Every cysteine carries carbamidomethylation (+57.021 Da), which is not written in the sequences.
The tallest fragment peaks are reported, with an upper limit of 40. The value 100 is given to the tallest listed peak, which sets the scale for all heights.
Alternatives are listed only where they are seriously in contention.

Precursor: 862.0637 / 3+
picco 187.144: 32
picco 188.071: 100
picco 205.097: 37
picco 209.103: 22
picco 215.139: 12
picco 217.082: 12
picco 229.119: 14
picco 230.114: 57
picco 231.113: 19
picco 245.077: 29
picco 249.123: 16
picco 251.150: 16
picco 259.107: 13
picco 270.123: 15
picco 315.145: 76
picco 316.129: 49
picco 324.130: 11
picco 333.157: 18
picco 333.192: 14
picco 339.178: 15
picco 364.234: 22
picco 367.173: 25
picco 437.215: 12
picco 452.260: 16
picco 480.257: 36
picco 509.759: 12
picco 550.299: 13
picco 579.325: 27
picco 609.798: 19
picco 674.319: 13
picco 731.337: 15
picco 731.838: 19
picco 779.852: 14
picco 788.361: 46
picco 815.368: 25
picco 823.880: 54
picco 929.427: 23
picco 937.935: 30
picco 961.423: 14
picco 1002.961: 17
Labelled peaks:
y1	205.097
y2	333.157
b3	230.114
b4	367.173
b5	480.257
b6	579.325
b10 2+	509.759
b12 2+	609.798
b13 2+	674.319
b14 2+	731.337
b15 2+	788.361
b16 2+	823.880
b18 2+	937.935
y2-H2O	315.145
y2-NH3	316.129
b15-NH3 2+	779.852
b16-NH3 2+	815.368
b18-NH3 2+	929.427
a4	339.178
a5	452.260
int. AH	209.103
int. DE-CO	217.082
int. LD	229.119
int. FT-H2O	231.113
int. DE	245.077
int. FT	249.123
int. HL	251.150
b14 2+ iso1	731.838
Possible peptides:
#1 TGAHLVSTHNAEENNALDEFTQW (99%)
PTMs: none
Theoretical neutral mass: 2583.1626 Da
Precursor mass error: +2.6 ppm
Share of listed intensity explained: 73%
Backbone bonds with an ion: 13 of 22
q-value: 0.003
Order not fixed by the main ion series: T1-A3, S7-N10, A11-E12, L17-D18, E19-T21

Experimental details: Peptides were produced with trypsin as the protease. Instrument and fragmentation method: Q Exactive, HCD.